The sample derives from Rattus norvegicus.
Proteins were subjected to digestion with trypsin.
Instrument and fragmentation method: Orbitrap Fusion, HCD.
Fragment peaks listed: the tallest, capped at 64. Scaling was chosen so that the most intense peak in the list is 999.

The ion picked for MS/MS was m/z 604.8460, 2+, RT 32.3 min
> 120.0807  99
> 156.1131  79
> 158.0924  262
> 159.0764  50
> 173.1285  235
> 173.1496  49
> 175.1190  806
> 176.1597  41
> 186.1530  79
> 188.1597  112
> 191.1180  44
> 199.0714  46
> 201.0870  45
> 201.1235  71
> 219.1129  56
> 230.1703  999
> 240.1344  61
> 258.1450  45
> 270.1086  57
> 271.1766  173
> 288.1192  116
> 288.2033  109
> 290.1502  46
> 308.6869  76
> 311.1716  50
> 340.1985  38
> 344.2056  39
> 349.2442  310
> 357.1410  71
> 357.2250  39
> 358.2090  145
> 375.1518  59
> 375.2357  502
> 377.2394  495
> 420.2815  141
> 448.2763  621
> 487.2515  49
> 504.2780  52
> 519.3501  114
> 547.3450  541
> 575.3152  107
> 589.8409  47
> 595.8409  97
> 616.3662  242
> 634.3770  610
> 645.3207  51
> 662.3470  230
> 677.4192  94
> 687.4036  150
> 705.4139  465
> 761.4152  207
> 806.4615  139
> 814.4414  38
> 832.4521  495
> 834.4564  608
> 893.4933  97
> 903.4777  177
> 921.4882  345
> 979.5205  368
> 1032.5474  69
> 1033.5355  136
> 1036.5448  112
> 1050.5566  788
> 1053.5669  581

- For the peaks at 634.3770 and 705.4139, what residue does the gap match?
  The gap comes to 71.0369. The residue that fits is alanine (A), residue mass 71.0371.

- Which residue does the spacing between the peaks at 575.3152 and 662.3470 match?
  A gap of 87.0318 fits serine (S), residue mass 87.0320.

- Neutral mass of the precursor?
  A neutral mass of 1207.677 Da follows from (m/z − 1.00728) × 2.

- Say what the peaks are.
  120.08,Imm-F
158.09,y1-NH3
159.08,internal-SA
173.13,internal-SL-CO
175.12,y1
201.09,internal-AE
201.12,internal-SL
230.17,tag ion
240.13,internal-AVS-H2O
258.15,internal-AVS
270.11,internal-SAE-H2O
271.18,y2-NH3
288.12,internal-SAE
288.20,y2
349.24,a1
357.23,y3-H2O
358.21,y3-NH3
375.15,internal-SAES
375.24,y3
377.24,b1
420.28,a2
448.28,b2
487.25,y4-NH3
504.28,y4
519.35,a3
547.35,b3
575.32,y5
595.84,parent-H2O++
616.37,b4-H2O
634.38,b4
645.32,y6-NH3
662.35,y6
677.42,a5
687.40,b5-H2O
705.41,b5
761.42,y7
806.46,a6
814.44,y8-H2O
832.45,y8
834.46,b6
893.49,a7
903.48,b7-H2O
921.49,b7

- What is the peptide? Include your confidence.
  * [TMT6plex]-FAVSAESLR - secure

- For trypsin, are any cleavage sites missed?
  Zero missed sites.

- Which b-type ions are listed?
  b1, b2, b3, b4, b5, b6 and b7.

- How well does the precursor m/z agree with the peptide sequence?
  The error is +0.9 ppm, given a calculated m/z of 604.8455.